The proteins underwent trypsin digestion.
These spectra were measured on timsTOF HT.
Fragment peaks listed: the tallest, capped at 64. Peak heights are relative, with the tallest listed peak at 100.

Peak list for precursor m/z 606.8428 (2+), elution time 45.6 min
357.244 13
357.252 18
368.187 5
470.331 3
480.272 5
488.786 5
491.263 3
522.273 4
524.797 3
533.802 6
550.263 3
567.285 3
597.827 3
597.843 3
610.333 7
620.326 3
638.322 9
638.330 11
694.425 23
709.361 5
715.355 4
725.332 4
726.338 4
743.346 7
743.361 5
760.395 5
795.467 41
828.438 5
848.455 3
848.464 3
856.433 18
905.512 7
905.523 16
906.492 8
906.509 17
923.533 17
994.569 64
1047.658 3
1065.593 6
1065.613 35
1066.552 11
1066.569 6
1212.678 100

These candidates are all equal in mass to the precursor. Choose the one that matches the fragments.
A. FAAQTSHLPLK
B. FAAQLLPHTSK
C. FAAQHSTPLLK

A: FAAQTSHLPLK.

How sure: 99%
Assignments: y(3) (357.252), y(4) (470.331), y(6) (694.425), y(7) (795.467), y(8) (923.533), y(9) (994.569), y(10) (1065.613), b(7) (743.346), b(8) (856.433), b(10) (1066.569), y(8)-H2O (905.523), y(8)-NH3 (906.509), y(9)-H2O++ (488.786), y(10)-NH3++ (524.797), b(7)-H2O (725.332), a(7) (715.355), a(8) (828.438), parent-H2O++ (597.843), parent (1212.678)